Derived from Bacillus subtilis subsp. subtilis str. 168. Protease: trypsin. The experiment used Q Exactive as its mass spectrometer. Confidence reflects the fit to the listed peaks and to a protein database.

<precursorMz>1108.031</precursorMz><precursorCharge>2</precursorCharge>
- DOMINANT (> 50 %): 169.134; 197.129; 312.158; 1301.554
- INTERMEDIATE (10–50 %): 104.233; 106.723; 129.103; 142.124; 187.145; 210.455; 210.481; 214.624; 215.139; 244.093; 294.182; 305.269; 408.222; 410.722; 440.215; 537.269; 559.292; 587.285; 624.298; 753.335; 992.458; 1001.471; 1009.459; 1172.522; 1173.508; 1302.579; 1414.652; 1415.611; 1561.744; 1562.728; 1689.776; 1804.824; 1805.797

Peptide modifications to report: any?
No modifications to list.

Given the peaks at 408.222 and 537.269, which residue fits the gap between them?
They sit 129.047 apart, and that matches glutamate (E) (residue mass 129.043).

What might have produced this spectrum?
ITPVDGAFLEYEQQSENFK
Posterior probability: 99%

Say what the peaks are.
  129.103 y1-18
  187.145 a2
  197.129 b2-18
  215.139 b2
  244.093 internal EN
  294.182 y2
  312.158 internal PVD
  408.222 y3
  440.215 internal PVDGA
  537.269 y4
  587.285 internal PVDGAF
  624.298 y5
  992.458 y17-17^2
  1009.459 y8
  1172.522 y9
  1301.554 y10
  1414.652 y11
  1689.776 y14
  1804.824 y15

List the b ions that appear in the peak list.
b2.

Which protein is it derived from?
DNA-directed RNA polymerase subunit epsilon (rpoY, O31718), residues 47 to 65.